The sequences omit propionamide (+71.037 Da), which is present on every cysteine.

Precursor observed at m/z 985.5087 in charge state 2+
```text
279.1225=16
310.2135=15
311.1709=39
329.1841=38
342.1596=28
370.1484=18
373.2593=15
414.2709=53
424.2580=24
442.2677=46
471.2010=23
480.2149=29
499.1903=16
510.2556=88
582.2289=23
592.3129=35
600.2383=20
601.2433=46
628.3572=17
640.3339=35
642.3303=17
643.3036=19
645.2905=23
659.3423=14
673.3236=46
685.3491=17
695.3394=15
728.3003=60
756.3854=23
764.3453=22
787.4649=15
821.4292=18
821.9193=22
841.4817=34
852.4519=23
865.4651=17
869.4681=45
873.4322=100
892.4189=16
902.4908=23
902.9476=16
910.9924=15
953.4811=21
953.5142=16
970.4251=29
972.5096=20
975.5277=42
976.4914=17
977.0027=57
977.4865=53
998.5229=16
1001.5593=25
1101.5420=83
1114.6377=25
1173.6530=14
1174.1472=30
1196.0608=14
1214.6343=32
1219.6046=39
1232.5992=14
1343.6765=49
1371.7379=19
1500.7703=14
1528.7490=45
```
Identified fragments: 510.2556 = y4 | 673.3236 = y5 +Y | 873.4322 = y7 +SL | 972.5096 = y8 +V | 1101.5420 = y9 +E | 1214.6343 = y10 +I | 1343.6765 = y11 +E | 1528.7490 = y13 +GQ | 821.4292 = y14++ +I | 329.1841 = b4 | 442.2677 = b5 +I | 756.3854 = b8 +GQE | 869.4681 = b9 +I | 998.5229 = b10 +E | 311.1709 = b4-H2O | 424.2580 = b5-H2O | 852.4519 = b9-NH3 | 414.2709 = a5 | 841.4817 = a9 | 976.4914 = prec-H2O++ | 977.0027 = prec-NH3++
Ranked matches: {"AGLSIGQEIEVSLYTFDK": "99%"}
Mods: none
Elemental formula: C89H140N20O30
Error: -0.8 ppm
Backbone bonds with an ion: 9 of 17
Neutral mass: 1969.003 Da
Stretches of unproven order: A1-S4, G6-Q7, S12-L13, T15-K18

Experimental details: The sample originates from Homo sapiens. Recorded for this sample: material: cerebral cortex; clinical group: chronic traumatic encephalopathy; extract: sarkosyl-insoluble fraction. Digestion protease: trypsin. The instrument in this experiment was timsTOF Pro.